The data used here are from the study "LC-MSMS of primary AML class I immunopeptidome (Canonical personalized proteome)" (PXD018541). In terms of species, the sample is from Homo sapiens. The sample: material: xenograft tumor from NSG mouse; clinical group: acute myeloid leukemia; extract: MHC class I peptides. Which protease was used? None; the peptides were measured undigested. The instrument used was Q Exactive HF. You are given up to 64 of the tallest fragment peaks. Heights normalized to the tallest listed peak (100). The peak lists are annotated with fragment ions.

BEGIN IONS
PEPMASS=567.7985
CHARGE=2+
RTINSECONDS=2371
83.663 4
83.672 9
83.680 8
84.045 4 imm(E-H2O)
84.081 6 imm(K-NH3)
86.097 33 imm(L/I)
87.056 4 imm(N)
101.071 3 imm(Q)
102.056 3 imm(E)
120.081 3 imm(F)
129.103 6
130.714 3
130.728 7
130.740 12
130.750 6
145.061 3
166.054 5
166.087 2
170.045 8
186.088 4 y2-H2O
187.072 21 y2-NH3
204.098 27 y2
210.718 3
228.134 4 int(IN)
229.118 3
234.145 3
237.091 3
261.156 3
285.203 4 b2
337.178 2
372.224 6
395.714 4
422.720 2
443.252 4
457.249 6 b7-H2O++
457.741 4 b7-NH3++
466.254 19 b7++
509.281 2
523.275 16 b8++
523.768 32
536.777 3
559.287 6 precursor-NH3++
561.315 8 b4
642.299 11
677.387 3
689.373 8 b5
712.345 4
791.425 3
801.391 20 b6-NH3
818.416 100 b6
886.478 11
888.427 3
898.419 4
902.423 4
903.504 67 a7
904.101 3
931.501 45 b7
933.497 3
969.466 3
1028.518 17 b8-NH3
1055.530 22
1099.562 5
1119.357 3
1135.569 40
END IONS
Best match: KRFEQEINA
How sure: almost certain
Chemical formula: C49H79N15O16
Calculated mass: 1133.5829 Da
Error: -0.4 ppm
Share of listed intensity explained: 62%
Backbone bonds with an ion: 6 of 8
Protein's organism: Homo sapiens
Order taken from the database: K1-R2, F3-E4